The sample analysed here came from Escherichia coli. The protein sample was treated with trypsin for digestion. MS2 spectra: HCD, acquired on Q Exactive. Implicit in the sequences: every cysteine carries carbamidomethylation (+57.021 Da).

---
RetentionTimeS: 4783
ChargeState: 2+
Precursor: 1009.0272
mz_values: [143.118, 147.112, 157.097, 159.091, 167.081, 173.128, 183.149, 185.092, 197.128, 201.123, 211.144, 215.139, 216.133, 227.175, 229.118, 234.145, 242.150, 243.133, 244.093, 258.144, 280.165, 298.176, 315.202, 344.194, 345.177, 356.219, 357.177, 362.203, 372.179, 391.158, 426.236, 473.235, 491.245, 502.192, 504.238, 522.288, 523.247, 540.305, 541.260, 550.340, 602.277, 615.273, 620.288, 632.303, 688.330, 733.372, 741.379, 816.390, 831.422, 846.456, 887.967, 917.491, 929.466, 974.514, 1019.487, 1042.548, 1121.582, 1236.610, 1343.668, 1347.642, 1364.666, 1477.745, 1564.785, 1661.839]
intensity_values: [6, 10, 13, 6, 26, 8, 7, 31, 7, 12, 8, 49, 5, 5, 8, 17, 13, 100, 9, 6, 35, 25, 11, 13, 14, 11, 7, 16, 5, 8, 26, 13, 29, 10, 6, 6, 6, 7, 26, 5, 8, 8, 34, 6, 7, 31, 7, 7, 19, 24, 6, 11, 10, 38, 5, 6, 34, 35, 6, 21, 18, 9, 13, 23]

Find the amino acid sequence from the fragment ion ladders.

With a charge of 2+, the precursor at m/z 1009.0272 amounts to 2016.040 Da as a neutral molecule.

y-ion series, C-terminus onward, starting at 19.018 (water plus a proton):
y1 147.112: +128.094 = K
y2 234.145: +87.033 = S
y3 362.203: +128.058 = Q
y4 491.245: +129.042 = E
y5 620.288: +129.043 = E
y6 733.372: +113.084 = L/I
y7 846.456: +113.084 = L/I
y8 917.491: +71.035 = A
y9 974.514: +57.023 = G
y10 1121.582: +147.068 = F
y11 1236.610: +115.028 = D
y12 1364.666: +128.056 = Q
y13 1477.745: +113.079 = L/I
y14 1564.785: +87.040 = S
y15 1661.839: +97.054 = P
Interval from the last y ion to the full peptide (MH+): 355.21 = a stretch that the mass alone does not identify

With a proton (1.007) as the starting point, the b ladder from the N-terminus reads:
b2 243.133: +242.126 = a gap that could be E + L/I, or K + N
b3 356.219: +113.086 = L/I
b5 540.305: +184.086 = a gap that could be P + S

From these steps alone: <242.126>LPSLQDFGALLEEQSK. Read L as L or I.

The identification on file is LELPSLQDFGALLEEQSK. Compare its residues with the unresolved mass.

- LE: calculated 242.127, observed 242.126
Total: 2016.042 Da calculated, 2016.040 Da from the precursor.

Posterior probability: 99%
Matched peaks: {"243.133": "b2", "215.139": "a2", "974.514": "y9", "1236.610": "y11", "280.165": "int LPS-H2O", "1121.582": "y10", "620.288": "y5", "733.372": "y6", "185.092": "int PS", "491.245": "y4", "541.260": "int PSLQD", "426.236": "int PSLQ", "167.081": "int PS-H2O", "298.176": "int LPS", "846.456": "y7", "1661.839": "y15", "1347.642": "y12-NH3", "831.422": "y15²⁺", "1364.666": "y12", "234.145": "y2", "362.203": "y3", "345.177": "y3-NH3", "344.194": "y3-H2O", "1564.785": "y14", "157.097": "int PS-CO", "242.150": "int LQ", "473.235": "y4-H2O", "201.123": "int SL", "917.491": "y8", "356.219": "b3", "147.112": "y1", "1477.745": "y13", "244.093": "int QD", "391.158": "int QDF", "602.277": "y5-H2O", "211.144": "int LP", "173.128": "int SL-CO", "183.149": "int LP-CO", "357.177": "int LQD", "540.305": "b5", "688.330": "int PSLQDF", "522.288": "b5-H2O", "887.967": "y16²⁺", "216.133": "y2-H2O", "227.175": "int LL", "372.179": "int LEE"}